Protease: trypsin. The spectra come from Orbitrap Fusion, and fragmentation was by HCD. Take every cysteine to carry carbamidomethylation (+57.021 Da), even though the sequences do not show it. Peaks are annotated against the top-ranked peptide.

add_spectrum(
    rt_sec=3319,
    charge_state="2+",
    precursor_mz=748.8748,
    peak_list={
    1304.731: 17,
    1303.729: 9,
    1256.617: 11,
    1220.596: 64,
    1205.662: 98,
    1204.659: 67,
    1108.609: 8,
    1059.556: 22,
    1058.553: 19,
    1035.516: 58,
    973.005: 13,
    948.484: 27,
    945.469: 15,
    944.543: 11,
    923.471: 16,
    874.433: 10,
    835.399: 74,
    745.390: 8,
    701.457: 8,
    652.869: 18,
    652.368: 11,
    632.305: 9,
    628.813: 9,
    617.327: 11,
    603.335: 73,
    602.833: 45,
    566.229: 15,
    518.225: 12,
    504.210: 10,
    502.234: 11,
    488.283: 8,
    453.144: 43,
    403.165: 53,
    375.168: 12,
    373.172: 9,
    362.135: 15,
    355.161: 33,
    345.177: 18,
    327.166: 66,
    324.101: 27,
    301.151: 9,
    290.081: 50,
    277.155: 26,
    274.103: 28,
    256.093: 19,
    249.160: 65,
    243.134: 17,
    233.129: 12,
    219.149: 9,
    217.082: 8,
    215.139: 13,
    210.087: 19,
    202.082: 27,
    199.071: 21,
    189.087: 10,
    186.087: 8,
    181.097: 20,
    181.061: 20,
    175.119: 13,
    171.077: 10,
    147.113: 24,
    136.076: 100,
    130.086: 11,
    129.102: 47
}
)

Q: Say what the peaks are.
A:
136.076,immonium Y
175.119,y1
249.160,a2
277.155,b2
488.283,y4
617.327,y5
835.399,y7
948.484,y8
1035.516,y9
1220.596,y11

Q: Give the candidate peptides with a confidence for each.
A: YLGQSISMEEALR - almost certain, 99%
Further peaks fit a co-eluting peptide: ESGVYCEIVPYNEKIEAIK (3+), giving y1 147.113, b2 217.082, b3 274.103, b4 373.172, y6 701.457, y8 944.543, y10 1204.659, y11 1303.729